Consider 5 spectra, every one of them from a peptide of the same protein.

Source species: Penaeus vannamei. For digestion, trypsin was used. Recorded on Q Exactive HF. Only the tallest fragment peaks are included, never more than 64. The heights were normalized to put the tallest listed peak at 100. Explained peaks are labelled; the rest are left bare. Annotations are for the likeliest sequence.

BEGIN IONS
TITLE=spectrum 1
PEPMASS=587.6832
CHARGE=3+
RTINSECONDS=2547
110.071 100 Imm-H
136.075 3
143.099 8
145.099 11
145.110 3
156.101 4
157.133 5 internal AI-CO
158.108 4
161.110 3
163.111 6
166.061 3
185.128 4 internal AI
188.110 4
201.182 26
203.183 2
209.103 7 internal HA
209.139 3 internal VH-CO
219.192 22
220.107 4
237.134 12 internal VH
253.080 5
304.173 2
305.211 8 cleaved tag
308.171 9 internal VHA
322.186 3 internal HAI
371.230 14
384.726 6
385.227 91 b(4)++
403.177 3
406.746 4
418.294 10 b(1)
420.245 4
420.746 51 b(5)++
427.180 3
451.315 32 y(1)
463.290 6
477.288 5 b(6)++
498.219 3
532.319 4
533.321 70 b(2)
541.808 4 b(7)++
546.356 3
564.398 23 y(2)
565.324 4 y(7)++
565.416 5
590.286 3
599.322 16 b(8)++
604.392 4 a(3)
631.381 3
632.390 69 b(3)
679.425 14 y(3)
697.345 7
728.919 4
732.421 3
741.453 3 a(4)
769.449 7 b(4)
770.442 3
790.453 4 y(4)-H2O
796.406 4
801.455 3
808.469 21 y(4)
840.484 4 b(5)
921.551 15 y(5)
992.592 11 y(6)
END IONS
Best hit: [+304.2054]-LDVHAIEDLK[+304.2054]
Certainty: 99%

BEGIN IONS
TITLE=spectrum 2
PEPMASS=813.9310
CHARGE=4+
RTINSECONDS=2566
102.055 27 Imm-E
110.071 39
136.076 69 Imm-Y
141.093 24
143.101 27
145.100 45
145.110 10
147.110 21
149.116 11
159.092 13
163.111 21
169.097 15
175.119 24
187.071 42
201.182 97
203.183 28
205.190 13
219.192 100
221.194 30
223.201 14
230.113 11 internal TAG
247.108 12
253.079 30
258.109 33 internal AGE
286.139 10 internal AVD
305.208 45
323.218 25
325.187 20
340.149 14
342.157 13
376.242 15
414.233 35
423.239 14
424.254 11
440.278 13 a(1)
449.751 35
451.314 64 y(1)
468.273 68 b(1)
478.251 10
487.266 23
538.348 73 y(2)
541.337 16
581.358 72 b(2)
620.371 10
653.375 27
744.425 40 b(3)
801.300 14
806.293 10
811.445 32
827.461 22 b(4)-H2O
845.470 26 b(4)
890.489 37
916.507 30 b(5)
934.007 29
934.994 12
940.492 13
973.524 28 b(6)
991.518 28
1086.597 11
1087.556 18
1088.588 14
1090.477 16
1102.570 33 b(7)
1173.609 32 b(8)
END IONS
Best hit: [+304.2054]-YIYTAGEAVDSPYK[+304.2054]FEGTNSK[+304.2054]
Certainty: 99%

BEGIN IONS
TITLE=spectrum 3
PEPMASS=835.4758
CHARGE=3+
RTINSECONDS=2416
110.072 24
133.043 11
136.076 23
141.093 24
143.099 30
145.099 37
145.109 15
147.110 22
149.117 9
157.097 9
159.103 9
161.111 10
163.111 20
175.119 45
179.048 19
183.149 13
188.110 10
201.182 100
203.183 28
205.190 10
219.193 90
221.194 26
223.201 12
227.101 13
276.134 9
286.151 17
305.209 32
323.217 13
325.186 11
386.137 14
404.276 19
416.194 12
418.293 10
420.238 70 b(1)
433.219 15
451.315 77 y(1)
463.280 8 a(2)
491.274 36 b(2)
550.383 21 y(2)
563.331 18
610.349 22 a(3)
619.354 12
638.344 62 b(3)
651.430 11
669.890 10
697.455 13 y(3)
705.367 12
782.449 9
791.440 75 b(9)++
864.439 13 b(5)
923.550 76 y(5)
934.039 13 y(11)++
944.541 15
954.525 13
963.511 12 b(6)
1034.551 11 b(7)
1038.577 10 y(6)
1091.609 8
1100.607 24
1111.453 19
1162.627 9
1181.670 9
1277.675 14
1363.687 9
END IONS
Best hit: [+304.2054]-DAFPEVAK[+304.2054]DPEFVK[+304.2054]
Certainty: 99%

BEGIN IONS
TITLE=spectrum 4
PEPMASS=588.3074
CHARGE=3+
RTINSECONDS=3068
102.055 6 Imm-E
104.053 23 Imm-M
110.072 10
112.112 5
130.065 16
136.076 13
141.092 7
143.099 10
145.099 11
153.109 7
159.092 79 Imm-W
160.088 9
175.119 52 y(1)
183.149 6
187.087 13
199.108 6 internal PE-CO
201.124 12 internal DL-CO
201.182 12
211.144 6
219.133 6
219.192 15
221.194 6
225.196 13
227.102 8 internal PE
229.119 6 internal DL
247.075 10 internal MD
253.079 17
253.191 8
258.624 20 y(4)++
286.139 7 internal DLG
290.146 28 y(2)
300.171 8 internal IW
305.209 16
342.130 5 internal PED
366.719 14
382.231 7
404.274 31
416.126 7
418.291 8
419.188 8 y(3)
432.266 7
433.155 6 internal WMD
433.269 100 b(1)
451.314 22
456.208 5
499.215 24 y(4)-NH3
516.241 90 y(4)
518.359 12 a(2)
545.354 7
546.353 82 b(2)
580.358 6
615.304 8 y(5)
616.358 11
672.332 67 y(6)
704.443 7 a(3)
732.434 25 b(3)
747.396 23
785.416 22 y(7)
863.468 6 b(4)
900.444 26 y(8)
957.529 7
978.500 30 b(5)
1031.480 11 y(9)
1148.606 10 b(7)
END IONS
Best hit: [+304.2054]-QIWMDLGVPEDR
Certainty: 99%

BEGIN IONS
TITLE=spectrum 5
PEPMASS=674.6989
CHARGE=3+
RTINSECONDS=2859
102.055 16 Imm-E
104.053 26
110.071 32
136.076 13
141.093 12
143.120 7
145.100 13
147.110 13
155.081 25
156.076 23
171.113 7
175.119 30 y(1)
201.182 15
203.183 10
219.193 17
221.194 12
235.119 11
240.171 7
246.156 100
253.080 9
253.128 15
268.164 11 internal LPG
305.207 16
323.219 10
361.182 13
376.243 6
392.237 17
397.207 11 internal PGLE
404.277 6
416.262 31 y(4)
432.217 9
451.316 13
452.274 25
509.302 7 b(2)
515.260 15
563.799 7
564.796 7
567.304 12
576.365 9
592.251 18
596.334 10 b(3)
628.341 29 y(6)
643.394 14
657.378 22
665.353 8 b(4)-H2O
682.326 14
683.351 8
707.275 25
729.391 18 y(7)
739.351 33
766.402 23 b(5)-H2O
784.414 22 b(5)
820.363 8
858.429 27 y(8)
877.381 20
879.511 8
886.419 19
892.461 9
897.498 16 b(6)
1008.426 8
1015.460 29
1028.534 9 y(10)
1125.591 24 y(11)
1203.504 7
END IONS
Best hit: [+304.2054]-FGSSTLPGLETPDGALR
Certainty: 99%

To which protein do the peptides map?
Alanine--tRNA ligase (C7M84_024675, A0A3R7PZK5).

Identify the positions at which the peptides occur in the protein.
QIWMDLGVPEDR (184-195), DAFPEVAKDPEFVK (389-402), LDVHAIEDLK (495-504), YIYTAGEAVDSPYKFEGTNSK (517-537), FGSSTLPGLETPDGALR (1081-1097).

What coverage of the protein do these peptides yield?
Out of 1233 residues, 74; that is 6%.